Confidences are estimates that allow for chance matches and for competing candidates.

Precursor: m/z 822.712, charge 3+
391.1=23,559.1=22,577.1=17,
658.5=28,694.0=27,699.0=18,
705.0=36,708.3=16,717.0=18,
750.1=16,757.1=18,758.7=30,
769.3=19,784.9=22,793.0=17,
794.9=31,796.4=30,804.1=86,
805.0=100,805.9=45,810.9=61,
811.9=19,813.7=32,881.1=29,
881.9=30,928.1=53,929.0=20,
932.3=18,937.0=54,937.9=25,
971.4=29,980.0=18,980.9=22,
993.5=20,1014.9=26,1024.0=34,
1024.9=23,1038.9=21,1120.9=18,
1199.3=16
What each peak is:
391.1,y3 +SER
577.1,y5 +DA
705.0,y6 +Q
804.1,y7 +V
932.3,y8 +Q
796.4,y15^2
937.0,y18^2 +PSP
980.9,y19^2 +S
1024.0,y20^2 +S
717.0,b16^2
881.9,b19^2 +TQV
559.1,y5-H2O
971.4,y19-H2O^2
1014.9,y20-H2O^2
708.3,b16-H2O^2
758.7,b17-H2O^2
750.1,a9
Top hit: SSSSASSPSPLDSTAATQVQDASER [90%]
PTMs: none
Bonds covered: 10 of 24
Species: Ceratopteris richardii
Order not fixed by the main ion series: S1-A5, P8-P10, L11-A16, D21-A22, S23-R25

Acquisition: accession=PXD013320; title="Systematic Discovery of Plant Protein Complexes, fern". Source species: Ceratopteris richardii. Sample conditions: run type: fraction series; material: frond extract; extract: native extract, size exclusion chromatography. The proteins had been digested by trypsin. Acquired on Orbitrap Fusion. Fragment m/z values are accurate only to about 0.5.